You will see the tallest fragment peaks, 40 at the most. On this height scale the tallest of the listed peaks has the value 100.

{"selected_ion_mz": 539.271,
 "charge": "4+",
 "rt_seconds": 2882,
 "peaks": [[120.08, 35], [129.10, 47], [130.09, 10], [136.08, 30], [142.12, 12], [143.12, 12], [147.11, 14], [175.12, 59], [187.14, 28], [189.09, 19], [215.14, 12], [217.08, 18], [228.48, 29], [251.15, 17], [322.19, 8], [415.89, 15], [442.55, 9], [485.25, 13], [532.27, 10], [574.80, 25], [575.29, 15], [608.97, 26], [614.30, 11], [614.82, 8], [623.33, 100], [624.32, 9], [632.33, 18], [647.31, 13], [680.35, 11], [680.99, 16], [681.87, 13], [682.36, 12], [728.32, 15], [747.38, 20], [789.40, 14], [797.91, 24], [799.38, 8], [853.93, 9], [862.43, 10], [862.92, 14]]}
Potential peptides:
1) ITDTETMVGIRFENESRR	0.99
PTMs: none
Protein match: Sentrin-specific protease 2 (SENP2, Q9HC62)
Residues: 296-313
Residues whose order the peaks leave open: T6-M7, G9-E13, N14-R17
Labelled peaks: y10-H2O++ 623.33; y1 175.12; Imm-F 120.08; a2 187.14; y15+++ 608.97; y13++ 797.91; b13++ 747.38; int. TD-CO 189.09; y10++ 632.33; int. TD 217.08; y17+++ 680.99; y14+++ 575.29; y13-NH3++ 789.40; y11++ 681.87; y16+++ 647.31; b2 215.14; y14++ 862.43; y13+++ 532.27; y14-NH3++ 853.93

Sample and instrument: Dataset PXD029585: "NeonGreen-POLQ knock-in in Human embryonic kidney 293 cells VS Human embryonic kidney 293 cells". The sample was taken from Homo sapiens. Conditions of this sample: strain: HEK-293T; material: nuclear extract; extract: mNeonGreen-Trap immunoprecipitation. Digested with trypsin. MS2 spectra: HCD, acquired on Orbitrap Exploris 480.